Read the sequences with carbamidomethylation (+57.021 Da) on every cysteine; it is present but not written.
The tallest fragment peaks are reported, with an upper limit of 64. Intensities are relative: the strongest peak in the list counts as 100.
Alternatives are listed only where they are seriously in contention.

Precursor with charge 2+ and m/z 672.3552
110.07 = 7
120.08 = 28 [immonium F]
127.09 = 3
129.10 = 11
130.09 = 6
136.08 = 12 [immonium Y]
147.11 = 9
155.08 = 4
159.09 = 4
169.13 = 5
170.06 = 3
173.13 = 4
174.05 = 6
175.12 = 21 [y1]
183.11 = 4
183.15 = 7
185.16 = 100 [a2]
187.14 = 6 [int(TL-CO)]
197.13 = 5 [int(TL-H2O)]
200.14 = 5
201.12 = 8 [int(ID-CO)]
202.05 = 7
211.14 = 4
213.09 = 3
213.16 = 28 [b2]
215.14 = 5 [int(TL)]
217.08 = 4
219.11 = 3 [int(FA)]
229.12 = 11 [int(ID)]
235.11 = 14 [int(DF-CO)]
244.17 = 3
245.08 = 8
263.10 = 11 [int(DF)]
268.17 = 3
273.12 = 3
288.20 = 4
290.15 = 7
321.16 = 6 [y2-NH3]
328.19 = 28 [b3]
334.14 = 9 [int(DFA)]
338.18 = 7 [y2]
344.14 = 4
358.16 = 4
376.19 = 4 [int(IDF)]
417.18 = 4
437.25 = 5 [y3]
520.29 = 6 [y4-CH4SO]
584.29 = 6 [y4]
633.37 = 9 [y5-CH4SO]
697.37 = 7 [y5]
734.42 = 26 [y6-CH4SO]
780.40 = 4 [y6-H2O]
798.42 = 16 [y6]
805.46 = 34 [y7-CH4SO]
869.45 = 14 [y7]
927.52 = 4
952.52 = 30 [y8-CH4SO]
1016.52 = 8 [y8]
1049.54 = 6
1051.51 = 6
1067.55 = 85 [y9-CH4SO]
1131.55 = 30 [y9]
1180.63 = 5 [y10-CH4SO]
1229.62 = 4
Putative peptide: VIDFATLM(ox)VYR 0.99
Modifications: oxidation on M8
Theoretical neutral mass: 1342.6955 Da
Intensity explained: 79%
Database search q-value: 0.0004
Precursor neutral mass: 1342.696 Da

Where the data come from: The study covers Spodoptera frugiperda and Trichoplusia ni. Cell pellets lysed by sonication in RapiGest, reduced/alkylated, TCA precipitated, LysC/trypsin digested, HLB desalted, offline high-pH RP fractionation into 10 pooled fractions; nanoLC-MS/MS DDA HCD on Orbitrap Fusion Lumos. Protein digestion was performed with trypsin. The peak lists were processed by MaxQuant, which moves fragments of known charge to their 1+ m/z.